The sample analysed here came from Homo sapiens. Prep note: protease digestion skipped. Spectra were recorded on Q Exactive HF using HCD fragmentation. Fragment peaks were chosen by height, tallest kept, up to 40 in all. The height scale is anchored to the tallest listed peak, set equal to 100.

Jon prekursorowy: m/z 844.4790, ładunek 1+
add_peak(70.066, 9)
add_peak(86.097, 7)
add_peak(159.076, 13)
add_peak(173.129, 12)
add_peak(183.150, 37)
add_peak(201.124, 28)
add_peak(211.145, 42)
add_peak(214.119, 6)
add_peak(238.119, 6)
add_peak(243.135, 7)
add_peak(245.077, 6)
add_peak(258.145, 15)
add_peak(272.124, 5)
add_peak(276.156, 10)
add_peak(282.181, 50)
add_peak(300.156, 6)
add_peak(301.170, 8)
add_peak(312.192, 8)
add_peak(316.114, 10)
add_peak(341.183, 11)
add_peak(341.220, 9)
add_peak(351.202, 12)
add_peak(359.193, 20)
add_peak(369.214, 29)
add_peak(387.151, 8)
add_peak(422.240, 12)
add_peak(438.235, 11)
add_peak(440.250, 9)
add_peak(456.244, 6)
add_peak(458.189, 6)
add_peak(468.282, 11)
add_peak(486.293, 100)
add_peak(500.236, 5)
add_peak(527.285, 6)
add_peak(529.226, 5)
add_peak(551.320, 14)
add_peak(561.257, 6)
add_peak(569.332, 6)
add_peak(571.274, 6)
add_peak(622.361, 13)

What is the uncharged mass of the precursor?
843.472 Da, which is the difference m/z − 1.00728 multiplied by 1.

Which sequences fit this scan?
TVGTPIASV (probable); or LSGTPLVSA (outside chance)
The evidence is split between these peptides.

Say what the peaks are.
Imm-P = 70.066; Imm-L/I = 86.097; int(GT) = 159.076; a2 = 173.129; int(PI-CO) = 183.150; b2 = 201.124; int(PI) = 211.145; b3 = 258.145; y3 = 276.156; int(PIA) = 282.181; int(TPI) = 312.192; b4-H2O = 341.183; b4 = 359.193; int(GTPI) = 369.214; b5-H2O = 438.235; b5 = 456.244; y5-H2O = 468.282; y5 = 486.293; b6-H2O = 551.320; b6 = 569.332; b7-H2O = 622.361

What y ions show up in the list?
y3 and y5.